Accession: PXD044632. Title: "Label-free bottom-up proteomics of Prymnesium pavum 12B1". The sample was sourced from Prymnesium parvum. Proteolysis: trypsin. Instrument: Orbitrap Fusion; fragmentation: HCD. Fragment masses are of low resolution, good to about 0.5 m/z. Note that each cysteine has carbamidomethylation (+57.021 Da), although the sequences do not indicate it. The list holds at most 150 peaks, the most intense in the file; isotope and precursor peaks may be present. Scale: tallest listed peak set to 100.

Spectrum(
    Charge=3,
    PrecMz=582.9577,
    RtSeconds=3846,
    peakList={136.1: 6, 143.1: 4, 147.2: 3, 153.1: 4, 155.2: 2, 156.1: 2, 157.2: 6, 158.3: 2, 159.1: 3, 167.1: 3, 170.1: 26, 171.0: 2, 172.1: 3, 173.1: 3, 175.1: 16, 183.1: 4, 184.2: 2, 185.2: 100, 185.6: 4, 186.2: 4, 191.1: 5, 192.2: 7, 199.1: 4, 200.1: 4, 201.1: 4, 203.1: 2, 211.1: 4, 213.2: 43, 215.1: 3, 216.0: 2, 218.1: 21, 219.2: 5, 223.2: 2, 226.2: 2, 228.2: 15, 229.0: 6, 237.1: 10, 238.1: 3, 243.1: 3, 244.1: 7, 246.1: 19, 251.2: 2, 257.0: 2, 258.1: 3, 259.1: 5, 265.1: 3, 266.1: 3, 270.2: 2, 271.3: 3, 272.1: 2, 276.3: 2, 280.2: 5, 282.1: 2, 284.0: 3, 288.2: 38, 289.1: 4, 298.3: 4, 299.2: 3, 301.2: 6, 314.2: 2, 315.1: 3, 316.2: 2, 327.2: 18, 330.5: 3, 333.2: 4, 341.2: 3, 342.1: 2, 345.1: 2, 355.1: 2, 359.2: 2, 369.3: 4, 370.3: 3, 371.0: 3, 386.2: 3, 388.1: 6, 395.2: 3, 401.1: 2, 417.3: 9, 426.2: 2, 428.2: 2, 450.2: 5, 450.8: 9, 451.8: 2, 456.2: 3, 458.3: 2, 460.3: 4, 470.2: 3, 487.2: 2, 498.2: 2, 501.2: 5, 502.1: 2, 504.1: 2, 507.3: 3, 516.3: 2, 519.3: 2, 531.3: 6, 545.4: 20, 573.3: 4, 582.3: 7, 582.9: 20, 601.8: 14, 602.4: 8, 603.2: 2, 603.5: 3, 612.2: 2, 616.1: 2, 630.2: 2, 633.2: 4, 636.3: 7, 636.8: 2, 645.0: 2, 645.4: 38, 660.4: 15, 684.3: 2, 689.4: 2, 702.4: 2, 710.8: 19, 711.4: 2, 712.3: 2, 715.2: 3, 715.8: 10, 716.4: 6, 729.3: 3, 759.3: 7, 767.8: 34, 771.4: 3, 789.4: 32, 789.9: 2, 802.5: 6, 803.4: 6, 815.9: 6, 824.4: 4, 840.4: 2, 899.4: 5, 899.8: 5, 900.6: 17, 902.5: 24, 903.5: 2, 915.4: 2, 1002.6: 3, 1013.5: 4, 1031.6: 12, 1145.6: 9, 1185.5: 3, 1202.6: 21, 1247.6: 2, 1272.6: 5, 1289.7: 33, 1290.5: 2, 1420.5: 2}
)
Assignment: VLNMSGNEIEDKELR [99%]
Modified residues: none
Chemical formula: C72H123N21O27S
Calculated monoisotopic mass: 1745.8618 Da
Precursor mass error: -6.0 ppm
Explained intensity: 49%
Cleavages seen: 13 of 14
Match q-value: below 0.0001
Taxon: Prymnesium parvum
Measured neutral mass: 1745.851 Da
Residues the ladder does not order: S5-G6
Assignments: 157.2 -> y1-18 | 175.1 -> y1 | 185.2 -> a2 | 213.2 -> b2 | 270.2 -> y2-18 | 288.2 -> y2 | 327.2 -> b3 | 417.3 -> y3 | 458.3 -> b4 | 516.3 -> y8(2+) | 545.4 -> y4 | 601.8 -> y10(2+) or b11(2+) | 645.4 -> y11(2+) | 660.4 -> y5 | 710.8 -> y12(2+) | 716.4 -> b7 | 767.8 -> y13(2+) | 789.4 -> y6 | 824.4 -> y14(2+) | 902.5 -> y7 | 903.5 -> y7 iso1 | 1031.6 -> y8 | 1145.6 -> y9 | 1202.6 -> b11 or y10 | 1289.7 -> y11 | 1290.5 -> y11 iso1